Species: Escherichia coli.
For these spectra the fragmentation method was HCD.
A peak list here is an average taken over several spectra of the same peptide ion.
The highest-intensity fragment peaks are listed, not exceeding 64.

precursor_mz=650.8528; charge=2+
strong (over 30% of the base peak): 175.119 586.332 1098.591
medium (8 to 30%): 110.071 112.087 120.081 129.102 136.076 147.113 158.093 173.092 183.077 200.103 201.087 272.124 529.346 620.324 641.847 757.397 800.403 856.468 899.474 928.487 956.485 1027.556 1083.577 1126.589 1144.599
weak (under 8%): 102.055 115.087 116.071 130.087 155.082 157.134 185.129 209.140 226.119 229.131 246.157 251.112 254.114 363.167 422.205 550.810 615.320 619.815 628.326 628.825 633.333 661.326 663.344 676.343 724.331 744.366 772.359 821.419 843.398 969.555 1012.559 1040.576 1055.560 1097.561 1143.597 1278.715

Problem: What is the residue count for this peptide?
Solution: Residues: 12.

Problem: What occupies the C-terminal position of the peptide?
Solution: Arginine, R.

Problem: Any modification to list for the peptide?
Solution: Yes: a sodium ion in place of a proton on E7.

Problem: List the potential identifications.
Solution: EAALVHEALVAR plus a sodium ion in place of a proton (+21.982 Da), site not determined (99%)

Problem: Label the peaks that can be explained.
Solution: 175.119 -> y1; 586.332 -> y11++; 1098.591 -> a11; 110.071 -> imm. H; 641.847 -> p-H2O++; 272.124 -> b3; 201.087 -> b2; 800.403 -> y7-NH3; 173.092 -> a2; 158.093 -> y1-NH3; 112.087 -> imm. R-NH3; 1027.556 -> a10; 899.474 -> y8-NH3; 1126.589 -> b11; 529.346 -> y5; 183.077 -> b2-H2O; 928.487 -> a9; 956.485 -> b9; 422.205 -> b8++; 843.398 -> b8; 102.055 -> a1; 772.359 -> b7; 246.157 -> y2; 1055.560 -> b10; 744.366 -> a7; 185.129 -> internal AL; 663.344 -> y6-NH3; 157.134 -> internal AL-CO; 1012.559 -> y9-NH3; 550.810 -> y10++; 254.114 -> b3-H2O; 229.131 -> y2-NH3

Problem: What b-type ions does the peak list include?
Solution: b2, b3, b7, b8, b9, b10 and b11.